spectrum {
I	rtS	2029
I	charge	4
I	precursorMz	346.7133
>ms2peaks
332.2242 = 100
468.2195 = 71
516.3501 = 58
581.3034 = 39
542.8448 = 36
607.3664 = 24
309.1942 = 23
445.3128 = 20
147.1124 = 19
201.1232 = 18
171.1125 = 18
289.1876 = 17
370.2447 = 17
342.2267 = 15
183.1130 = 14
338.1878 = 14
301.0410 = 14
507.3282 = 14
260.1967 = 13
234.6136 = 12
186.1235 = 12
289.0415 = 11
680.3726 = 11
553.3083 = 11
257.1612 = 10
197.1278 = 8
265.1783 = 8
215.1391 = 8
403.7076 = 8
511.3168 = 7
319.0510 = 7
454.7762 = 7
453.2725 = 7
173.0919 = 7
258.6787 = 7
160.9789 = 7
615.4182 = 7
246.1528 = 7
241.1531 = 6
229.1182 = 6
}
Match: AVEAERLVAGKLK
Reliability: 99%
Could also be: none
Modified residues: none | Chemical formula: C61H110N18O18 | Monoisotopic mass: 1382.8245 Da | Share of listed intensity explained: 34% | Backbone bonds with an ion: 8 of 12 | Neutral mass: 1382.824 Da | Residues the ladder does not order: A1-V2, E5-L7, G10-K11
Fragment assignments: y1 = 147.1124, y2 = 260.1967, y4 = 445.3128, y5 = 516.3501, y5 2+ = 258.6787, y6 = 615.4182, y9 2+ = 507.3282, y10 2+ = 542.8448, y11 2+ = 607.3664, b2 = 171.1125, int(AGK) = 257.1612, int(AGKL) = 370.2447

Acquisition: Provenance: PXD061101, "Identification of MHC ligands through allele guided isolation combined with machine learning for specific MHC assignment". The biological source of the sample is Homo sapiens. Conditions of this sample: strain: LP-1; material: cell line MHC class I immunopeptides; extract: sequential acetonitrile elution (mix). The samples were not digested with a protease. Spectra were recorded on Q Exactive using HCD fragmentation.